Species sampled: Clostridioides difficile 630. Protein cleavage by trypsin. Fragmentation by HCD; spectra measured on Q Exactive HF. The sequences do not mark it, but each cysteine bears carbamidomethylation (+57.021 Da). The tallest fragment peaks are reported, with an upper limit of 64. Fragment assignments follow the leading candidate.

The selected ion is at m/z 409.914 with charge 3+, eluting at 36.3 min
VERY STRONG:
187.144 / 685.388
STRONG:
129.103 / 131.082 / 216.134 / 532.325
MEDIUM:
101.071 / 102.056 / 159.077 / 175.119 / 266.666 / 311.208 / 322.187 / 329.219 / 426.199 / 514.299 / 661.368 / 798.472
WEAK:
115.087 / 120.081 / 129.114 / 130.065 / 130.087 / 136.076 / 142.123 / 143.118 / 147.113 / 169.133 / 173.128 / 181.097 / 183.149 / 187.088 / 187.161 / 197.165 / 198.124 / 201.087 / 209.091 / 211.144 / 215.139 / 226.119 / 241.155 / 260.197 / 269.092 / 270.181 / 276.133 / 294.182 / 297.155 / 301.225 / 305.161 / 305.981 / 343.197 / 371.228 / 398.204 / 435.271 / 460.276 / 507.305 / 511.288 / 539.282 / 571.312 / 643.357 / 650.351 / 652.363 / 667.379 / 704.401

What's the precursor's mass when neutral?
1226.720 Da, where the mass equals 3 times (m/z − 1.00728).

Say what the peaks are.
101.071 imm(Q) | 102.056 imm(E) | 129.103 y1-H2O | 130.087 y1-NH3 | 147.113 y1 | 187.144 a2 | 215.139 b2 | 260.197 y2 | 297.155 internal-PQA | 311.208 internal-ISK-H2O | 329.219 internal-ISK | 343.197 y6(2+) | 371.228 y3-H2O | 426.199 internal-PQAE | 460.276 y4 | 507.305 y9(2+) | 539.282 internal-PQAEL | 571.312 y5-NH3 | 667.379 y6-H2O | 685.388 y6 | 798.472 y7

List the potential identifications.
TISKIPQAELK
P(correct): 99%
Other candidates: none